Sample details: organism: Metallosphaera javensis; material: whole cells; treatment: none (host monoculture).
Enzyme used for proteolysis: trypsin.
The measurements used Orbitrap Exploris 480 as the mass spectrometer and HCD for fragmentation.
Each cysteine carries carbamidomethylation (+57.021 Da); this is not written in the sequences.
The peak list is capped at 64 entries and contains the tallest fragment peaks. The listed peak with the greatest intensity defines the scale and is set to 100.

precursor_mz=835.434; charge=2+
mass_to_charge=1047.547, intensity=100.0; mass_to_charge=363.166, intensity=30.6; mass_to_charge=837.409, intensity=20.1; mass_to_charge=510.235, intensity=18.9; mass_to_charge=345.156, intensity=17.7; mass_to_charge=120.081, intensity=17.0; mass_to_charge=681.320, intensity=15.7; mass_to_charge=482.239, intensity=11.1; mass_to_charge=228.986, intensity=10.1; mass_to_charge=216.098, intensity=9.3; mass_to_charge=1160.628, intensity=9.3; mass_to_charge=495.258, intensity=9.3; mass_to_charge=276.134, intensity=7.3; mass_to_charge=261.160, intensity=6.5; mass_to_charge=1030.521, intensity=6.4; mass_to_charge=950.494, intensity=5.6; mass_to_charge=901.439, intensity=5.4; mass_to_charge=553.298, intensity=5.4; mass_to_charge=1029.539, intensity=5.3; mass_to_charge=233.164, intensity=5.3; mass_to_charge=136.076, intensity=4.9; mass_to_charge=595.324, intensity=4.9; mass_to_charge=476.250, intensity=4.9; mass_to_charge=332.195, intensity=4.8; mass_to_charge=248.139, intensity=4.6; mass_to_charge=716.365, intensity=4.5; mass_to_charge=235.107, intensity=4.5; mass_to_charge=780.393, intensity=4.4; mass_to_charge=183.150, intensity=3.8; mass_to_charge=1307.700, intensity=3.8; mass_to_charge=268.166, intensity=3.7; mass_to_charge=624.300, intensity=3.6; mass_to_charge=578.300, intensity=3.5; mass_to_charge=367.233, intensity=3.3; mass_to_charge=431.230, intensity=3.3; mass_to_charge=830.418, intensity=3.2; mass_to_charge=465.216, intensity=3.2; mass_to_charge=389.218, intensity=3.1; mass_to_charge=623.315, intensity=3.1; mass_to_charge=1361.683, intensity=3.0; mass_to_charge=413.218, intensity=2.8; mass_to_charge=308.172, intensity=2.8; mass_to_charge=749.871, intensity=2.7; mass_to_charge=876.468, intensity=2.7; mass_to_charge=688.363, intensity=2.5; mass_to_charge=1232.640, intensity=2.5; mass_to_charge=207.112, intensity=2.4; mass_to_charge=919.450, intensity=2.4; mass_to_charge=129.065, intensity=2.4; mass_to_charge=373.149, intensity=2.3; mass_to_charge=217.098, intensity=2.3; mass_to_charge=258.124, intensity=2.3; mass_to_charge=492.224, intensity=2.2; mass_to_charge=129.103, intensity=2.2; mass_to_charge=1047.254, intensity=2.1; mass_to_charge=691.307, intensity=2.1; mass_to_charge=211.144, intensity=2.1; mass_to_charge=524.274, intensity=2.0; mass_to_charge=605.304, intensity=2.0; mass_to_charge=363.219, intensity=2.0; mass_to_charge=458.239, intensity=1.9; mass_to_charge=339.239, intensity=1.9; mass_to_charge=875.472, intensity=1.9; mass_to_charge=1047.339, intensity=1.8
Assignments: 1047.547 = y10+ | 363.166 = b3+ | 837.409 = y8+ | 510.235 = b4+ | 345.156 = b3-H2O+ | 120.081 = Imm-F | 681.320 = y6+ | 482.239 = a4+ | 216.098 = SQ internal | 1160.628 = y11+ | 495.258 = y4+ | 276.134 = QF internal | 261.160 = FI internal | 1030.521 = y10-NH3+ | 950.494 = y9+ | 553.298 = PIGVGE internal | 1029.539 = b10-NH3+ | 233.164 = FI-CO internal | 136.076 = Imm-Y | 595.324 = a5+ | 476.250 = SQFI internal | 332.195 = y3+ | 248.139 = QF-CO internal | 235.107 = b2+ | 780.393 = y7+ | 183.150 = IP-CO internal | 1307.700 = y12+ | 268.166 = PIG internal | 624.300 = y5+ | 367.233 = PIGV internal | 389.218 = QFI internal | 623.315 = b5+ | 207.112 = a2+ | 217.098 = b2-H2O+ | 492.224 = b4-H2O+ | 129.103 = y1-H2O+ | 211.144 = IP internal | 524.274 = y10++ | 605.304 = b5-H2O+
What it could be:
#1 FSQFIPIGVGEYNAK [almost certain, 99%]
Monoisotopic mass: 1668.8512 Da | Bond coverage: 11 of 14 | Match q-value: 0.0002 | Precursor neutral mass: 1668.853 Da